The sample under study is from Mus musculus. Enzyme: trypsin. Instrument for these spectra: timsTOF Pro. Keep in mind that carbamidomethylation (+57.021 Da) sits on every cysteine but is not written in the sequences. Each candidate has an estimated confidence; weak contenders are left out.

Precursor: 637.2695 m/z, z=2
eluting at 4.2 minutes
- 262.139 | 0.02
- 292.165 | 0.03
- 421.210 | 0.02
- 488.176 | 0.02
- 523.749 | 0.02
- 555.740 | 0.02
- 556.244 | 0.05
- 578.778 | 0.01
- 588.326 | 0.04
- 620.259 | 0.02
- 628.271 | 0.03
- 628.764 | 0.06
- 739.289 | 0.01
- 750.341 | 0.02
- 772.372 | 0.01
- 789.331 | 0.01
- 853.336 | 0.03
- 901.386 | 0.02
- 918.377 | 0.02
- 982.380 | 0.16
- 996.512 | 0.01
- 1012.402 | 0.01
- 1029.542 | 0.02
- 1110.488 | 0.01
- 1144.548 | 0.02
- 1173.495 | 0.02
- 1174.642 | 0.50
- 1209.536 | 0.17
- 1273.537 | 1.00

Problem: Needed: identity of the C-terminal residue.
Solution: K (lysine).

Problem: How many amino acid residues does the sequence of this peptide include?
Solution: Length: 10 residues.

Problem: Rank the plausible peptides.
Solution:
#1 YKENSQM[Oxidation]DDK	very strong

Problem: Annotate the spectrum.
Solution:
- y2+, 262.139
- y6+, 739.289
- y7+, 853.336
- y8+, 982.380
- y9++, 555.740
- b2+, 292.165
- b3+, 421.210
- b6+, 750.341
- b8+, 1012.402
- y8-CH4SO+, 918.377
- parent-H2O++, 628.271
- parent-NH3++, 628.764
- parent+, 1273.537

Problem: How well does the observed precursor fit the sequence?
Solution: That is an error of -3.8 ppm, since the calculated m/z is 637.2719.

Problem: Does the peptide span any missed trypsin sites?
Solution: 1 in total, after K2.